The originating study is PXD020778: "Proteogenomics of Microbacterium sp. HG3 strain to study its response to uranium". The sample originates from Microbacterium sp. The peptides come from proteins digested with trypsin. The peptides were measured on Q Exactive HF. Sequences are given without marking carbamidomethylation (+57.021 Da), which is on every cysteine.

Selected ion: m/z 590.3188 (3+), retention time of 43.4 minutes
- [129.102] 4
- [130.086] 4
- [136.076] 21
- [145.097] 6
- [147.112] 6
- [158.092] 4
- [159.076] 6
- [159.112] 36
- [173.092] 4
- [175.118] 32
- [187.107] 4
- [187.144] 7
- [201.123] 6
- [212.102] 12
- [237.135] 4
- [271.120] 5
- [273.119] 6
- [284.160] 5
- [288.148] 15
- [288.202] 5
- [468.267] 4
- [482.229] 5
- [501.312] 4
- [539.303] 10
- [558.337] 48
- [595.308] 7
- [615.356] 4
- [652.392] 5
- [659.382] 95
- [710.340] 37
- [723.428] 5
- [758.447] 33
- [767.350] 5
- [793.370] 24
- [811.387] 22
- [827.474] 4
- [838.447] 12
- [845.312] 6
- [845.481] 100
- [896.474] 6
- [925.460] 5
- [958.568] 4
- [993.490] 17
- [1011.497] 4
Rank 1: MRHGLDTISVTGNVLR, probability 99%
Mods: none
Calculated monoisotopic mass: 1767.9414 Da
Intensity explained: 80%
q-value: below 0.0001
Measured neutral mass: 1767.935 Da
Peak labels:
mz,ion
845.481,y(8)
659.382,y(6)
558.337,y(5)
710.340,b(6)
159.112,int SV-CO
758.447,y(7)
175.118,y(1)
793.370,b(7)-H2O
811.387,b(7)
993.490,b(9)-H2O
288.148,b(2)
595.308,b(5)
159.076,int TG
273.119,int TGN
201.123,int IS
288.202,y(2)
482.229,b(4)
271.120,b(2)-NH3
958.568,y(9)
501.312,y(4)
187.107,int SV
158.092,y(1)-NH3
1011.497,b(9)
827.474,y(8)-H2O